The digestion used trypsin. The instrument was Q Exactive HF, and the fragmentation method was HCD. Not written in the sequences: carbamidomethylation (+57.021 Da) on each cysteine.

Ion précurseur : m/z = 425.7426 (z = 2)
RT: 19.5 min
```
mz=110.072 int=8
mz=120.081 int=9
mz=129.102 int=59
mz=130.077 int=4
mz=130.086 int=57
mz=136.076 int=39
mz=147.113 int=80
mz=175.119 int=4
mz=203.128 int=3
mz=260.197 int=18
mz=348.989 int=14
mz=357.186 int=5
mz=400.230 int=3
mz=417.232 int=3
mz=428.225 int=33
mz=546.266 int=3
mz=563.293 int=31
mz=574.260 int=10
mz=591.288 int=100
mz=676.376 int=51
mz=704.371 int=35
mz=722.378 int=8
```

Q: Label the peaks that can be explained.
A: y1 at 147.113, y2 at 260.197, b3 at 357.186, b4 at 428.225, b5 at 591.288, b6 at 704.371, y1-H2O at 129.102, y1-NH3 at 130.086, b5-NH3 at 574.260, a4 at 400.230, a5 at 563.293, a6 at 676.376, parent-NH3²⁺ at 417.232, imm(Y) at 136.076

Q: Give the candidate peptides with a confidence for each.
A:
#1 RAEAYLK [strong, 90%]

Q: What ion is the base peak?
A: m/z 591.288 is identified as b5, representing the first 5 residues (RAEAY), charge 1+.

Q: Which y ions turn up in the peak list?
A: y1 and y2.

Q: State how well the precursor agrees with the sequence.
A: That is an error of -0.2 ppm, since the calculated m/z is 425.7427.

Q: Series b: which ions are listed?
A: b3, b4, b5 and b6.